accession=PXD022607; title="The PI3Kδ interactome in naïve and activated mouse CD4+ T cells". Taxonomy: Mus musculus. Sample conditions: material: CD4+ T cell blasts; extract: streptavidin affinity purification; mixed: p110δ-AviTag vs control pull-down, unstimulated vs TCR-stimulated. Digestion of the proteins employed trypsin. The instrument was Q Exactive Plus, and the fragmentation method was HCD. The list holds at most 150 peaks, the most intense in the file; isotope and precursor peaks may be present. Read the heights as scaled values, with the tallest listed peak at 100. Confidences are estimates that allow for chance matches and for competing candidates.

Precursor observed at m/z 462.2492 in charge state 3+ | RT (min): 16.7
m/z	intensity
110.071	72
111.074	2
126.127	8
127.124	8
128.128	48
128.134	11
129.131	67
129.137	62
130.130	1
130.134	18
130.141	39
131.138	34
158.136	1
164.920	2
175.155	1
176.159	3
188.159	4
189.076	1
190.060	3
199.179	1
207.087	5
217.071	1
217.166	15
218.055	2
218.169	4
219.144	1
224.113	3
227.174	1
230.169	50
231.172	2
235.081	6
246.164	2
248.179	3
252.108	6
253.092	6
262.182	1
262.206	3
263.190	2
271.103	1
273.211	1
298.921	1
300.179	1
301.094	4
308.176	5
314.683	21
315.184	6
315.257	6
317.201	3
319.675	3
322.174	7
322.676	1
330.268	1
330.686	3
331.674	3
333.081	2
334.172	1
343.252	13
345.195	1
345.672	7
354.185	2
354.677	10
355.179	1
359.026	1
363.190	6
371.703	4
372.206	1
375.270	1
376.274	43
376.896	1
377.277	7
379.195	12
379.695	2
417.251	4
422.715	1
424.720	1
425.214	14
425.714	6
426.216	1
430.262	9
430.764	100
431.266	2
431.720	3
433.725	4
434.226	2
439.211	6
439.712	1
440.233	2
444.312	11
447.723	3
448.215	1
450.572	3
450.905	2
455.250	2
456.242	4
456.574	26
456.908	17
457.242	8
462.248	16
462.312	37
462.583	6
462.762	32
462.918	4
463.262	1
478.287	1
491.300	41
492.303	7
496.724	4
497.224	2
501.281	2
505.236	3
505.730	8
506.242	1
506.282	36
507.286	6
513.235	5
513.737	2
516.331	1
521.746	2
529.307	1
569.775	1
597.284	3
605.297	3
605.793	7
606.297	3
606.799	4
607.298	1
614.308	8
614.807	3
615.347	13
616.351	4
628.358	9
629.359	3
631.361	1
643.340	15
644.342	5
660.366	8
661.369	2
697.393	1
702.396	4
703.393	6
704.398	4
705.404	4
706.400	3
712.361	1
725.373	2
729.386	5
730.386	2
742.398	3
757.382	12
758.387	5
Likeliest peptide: [+229.1629]-IM[+31.9898]HNHDK[+229.1629] (prob. 0.90)
PTMs: a TMT 6/10/11-plex tag on the N-terminus, dioxidation on M2 and a TMT 6/10/11-plex tag on K7; Molecular formula: C53[13C]8H99N15[15N]2O17S; Monoisotopic mass: 1383.7335 Da; Error: -5.5 ppm; Explained intensity: 67%; Backbone bonds with an ion: 6 of 6; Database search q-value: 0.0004; From protein: Phosphatidylinositol 3-kinase regulatory subunit alpha (Pik3r1, P26450); Residues: 524-530
Fragment ions: Imm-H 110.071, Imm-H iso1 111.074, tag reporter 126.127, tag reporter 127.124, tag reporter 128.128, tag reporter 128.134, tag reporter 129.131, tag reporter 129.137, tag reporter 130.130, tag reporter 130.134, tag reporter 130.141, tag reporter 131.138, int(HN-CO) 224.113, cleaved tag 230.169, cleaved tag iso1 231.172, int(HN) 252.108, int(HD) 253.092, int(M[+31.9898]H) 301.094, y3++ 314.683, y3++ iso1 315.184, a1 315.257, b3++ 322.174, b3++ iso1 322.676, b1 343.252, y4-NH3++ 363.190, y4++ 371.703, y4++ iso1 372.206, y1 376.274, y1 iso1 377.277, b4++ 379.195, b4++ iso1 379.695, y5-NH3++ 431.720, b5-NH3++ 439.211, b5-NH3++ iso1 439.712, y5++ 440.233, b5++ 447.723, p-H2O+++ 456.242, p-NH3+++ 456.574, p-NH3+++ iso1 456.908, p-NH3+++ iso2 457.242, p+++ 462.248, p+++ iso1 462.583, p+++ iso2 462.918, a2 478.287, y2 491.300, y2 iso1 492.303, b6-NH3++ 496.724, b6-NH3++ iso1 497.224, b6++ 505.236, b2 506.282, b2 iso1 507.286, y6-NH3++ 513.235, y6-NH3++ iso1 513.737, y6++ 521.746, a3 615.347, a3 iso1 616.351, y3 628.358, y3 iso1 629.359, b3 643.340, b3 iso1 644.342, y4-NH3 725.373, a4 729.386, a4 iso1 730.386, y4 742.398, b4 757.382, b4 iso1 758.387